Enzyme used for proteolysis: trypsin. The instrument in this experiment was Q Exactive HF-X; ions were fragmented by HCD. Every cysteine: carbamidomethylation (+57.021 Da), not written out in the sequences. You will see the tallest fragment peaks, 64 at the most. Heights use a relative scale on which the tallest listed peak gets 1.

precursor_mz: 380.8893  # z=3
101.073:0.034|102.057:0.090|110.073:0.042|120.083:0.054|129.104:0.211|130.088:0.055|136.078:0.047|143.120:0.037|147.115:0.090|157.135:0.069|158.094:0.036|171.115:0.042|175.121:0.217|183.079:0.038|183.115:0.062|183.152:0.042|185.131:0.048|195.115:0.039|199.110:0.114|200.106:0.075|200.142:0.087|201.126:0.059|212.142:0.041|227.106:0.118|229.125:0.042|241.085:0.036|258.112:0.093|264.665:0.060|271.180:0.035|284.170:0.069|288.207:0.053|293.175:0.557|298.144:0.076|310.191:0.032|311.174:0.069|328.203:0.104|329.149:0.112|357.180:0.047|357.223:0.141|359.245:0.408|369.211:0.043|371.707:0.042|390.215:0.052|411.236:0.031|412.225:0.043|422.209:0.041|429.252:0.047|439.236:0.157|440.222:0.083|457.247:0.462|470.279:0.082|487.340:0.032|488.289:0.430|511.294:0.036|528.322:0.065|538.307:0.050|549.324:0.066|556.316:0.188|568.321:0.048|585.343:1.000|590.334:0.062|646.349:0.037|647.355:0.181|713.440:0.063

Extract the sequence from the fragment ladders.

The precursor's neutral mass is 1139.646 Da, given m/z 380.8893 and charge 3+.

The y ions, taken from the C-terminus, build up from water plus a proton (19.018):
y1 175.121: +156.103 = R
y2 288.207: +113.086 = L/I
y3 359.245: +71.038 = A
y4 488.289: +129.044 = E
y5 585.343: +97.054 = P
How far from the last y ion to MH+? 555.31 = a gap that this step does not resolve

The b ladder begins at 1.007 (a proton) and is read from the N-terminus:
b2 200.142: +199.135 = a gap that may be A + K (this step gives no order)
b3 328.203: +128.061 = Q
b4 457.247: +129.044 = E
b5 556.316: +99.069 = V

From these steps alone: [199.135 Da]QEVPEALR. L = Leu or Ile.

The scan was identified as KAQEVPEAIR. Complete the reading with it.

The gap of 199.135 is KA, calculated 199.132.
The whole peptide comes to 1139.630 Da, against 1139.646 measured.

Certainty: 99%
Matched peaks: 175.121 = y1 | 288.207 = y2 | 359.245 = y3 | 488.289 = y4 | 585.343 = y5 | 293.175 = y5++ | 200.142 = b2 | 328.203 = b3 | 457.247 = b4 | 229.125 = b4++ | 556.316 = b5 | 158.094 = y1-NH3 | 271.180 = y2-NH3 | 470.279 = y4-H2O | 568.321 = y5-NH3 | 284.170 = y5-H2O++ | 183.115 = b2-NH3 | 310.191 = b3-H2O | 311.174 = b3-NH3 | 439.236 = b4-H2O | 440.222 = b4-NH3 | 538.307 = b5-H2O | 429.252 = a4 | 528.322 = a5 | 157.135 = int. AI-CO | 185.131 = int. AI | 199.110 = int. PE-CO | 200.106 = int. AQ | 227.106 = int. PE | 258.112 = int. QE | 298.144 = int. PEA | 329.149 = int. AQE | 357.180 = int. QEV | 101.073 = imm Q | 102.057 = imm E